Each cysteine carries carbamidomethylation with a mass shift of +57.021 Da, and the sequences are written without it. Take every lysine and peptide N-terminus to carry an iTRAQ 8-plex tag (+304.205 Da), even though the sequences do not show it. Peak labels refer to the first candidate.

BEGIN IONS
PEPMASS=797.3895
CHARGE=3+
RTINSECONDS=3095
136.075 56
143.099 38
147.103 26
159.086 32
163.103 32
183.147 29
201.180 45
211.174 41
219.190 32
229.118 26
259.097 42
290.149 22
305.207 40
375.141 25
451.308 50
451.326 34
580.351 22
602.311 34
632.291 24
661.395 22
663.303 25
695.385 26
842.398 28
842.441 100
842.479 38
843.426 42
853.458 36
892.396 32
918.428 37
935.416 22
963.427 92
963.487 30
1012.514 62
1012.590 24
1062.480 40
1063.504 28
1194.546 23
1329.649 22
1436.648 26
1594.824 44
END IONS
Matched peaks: y2 at 290.149, y6 at 632.291, y8 at 842.441, y12 at 1329.649
Assignment: NGENDGAVMWGIPLLGGDDR - 0.60
Precursor neutral mass: 2389.147 Da

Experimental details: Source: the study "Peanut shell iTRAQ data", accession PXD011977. The biological material was derived from Arachis hypogaea. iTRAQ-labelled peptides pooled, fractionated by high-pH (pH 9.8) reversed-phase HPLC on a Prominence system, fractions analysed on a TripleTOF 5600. Recorded for this sample: run type: fraction series; material: shell; extract: high-pH reversed-phase peptide fraction; itraq channels: mixed treatment conditions. The peptides result from digestion with trypsin. Tandem mass spectra were obtained on TripleTOF 5600.